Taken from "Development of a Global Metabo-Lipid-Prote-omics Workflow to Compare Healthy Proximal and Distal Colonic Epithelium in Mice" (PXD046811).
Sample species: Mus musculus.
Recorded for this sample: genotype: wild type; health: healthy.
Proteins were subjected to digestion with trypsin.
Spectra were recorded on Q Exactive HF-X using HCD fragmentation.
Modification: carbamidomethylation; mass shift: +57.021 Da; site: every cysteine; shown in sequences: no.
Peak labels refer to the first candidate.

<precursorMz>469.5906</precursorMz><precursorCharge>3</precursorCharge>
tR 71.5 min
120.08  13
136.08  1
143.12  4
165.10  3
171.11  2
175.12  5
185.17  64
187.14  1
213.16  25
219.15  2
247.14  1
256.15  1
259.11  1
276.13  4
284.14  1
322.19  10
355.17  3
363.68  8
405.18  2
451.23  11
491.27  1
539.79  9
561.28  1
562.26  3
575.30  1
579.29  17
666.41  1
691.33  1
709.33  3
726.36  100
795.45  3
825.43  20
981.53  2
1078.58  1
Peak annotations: 143.12: a2 | 171.11: b2 | 175.12: y1 | 491.27: y7++ | 539.79: y8++ | 666.41: y5 | 795.45: y6 | 981.53: y7 | 1078.58: y8
Best candidate: VASAPWEQHLLR
Confidence: 90%
Alternative assignments: none
PTMs: none | Monoisotopic mass: 1405.7466 Da | Share of listed intensity explained: 9% | Bond coverage: 6 of 11 | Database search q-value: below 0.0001 | Taxon: Mus musculus | Precursor neutral mass: 1405.750 Da
Looks chimeric with: IVFQEFR/2 at m/z 469.76, with 213.16: b2 | 322.19: y2 | 451.23: y3 | 579.29: y4 | 726.36: y5 | 825.43: y6